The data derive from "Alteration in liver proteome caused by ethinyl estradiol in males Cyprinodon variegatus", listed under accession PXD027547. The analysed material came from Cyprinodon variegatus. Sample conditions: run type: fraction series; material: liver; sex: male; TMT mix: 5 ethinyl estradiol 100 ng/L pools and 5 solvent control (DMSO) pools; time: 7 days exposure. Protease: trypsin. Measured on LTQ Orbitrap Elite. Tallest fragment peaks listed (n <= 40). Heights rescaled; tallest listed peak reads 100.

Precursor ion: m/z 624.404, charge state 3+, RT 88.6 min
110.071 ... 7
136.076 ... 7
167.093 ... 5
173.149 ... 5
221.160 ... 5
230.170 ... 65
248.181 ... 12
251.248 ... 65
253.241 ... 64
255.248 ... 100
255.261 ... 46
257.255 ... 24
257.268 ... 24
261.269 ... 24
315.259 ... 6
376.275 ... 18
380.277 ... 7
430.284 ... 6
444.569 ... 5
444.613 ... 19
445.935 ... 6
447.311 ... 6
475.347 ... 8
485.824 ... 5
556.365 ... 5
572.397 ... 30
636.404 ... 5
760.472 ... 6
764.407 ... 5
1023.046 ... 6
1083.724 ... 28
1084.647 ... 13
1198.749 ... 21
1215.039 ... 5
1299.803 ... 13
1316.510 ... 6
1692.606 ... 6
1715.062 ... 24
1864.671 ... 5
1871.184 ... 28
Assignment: (+229.16)-ISK(+229.16)PGGISTPVK(+229.16)
How sure: 0.99
Elemental formula: C77[13C]12H154N17[15N]3O22 | Calculated mass: 1870.1860 Da | Observed mass: 1870.190 Da | Order not fixed by the main ion series: I1-S2, P4-I7
Peak identities: whole tag at 230.170, y_3 at 572.397, precursor at 1871.184, b_8 at 1198.749, y_1 at 376.275, b_9 at 1299.803, y_9 at 1084.647, y_2 at 475.347, a_1 at 315.259, b_2 at 430.284, y_5 at 760.472, b_7(2+) at 556.365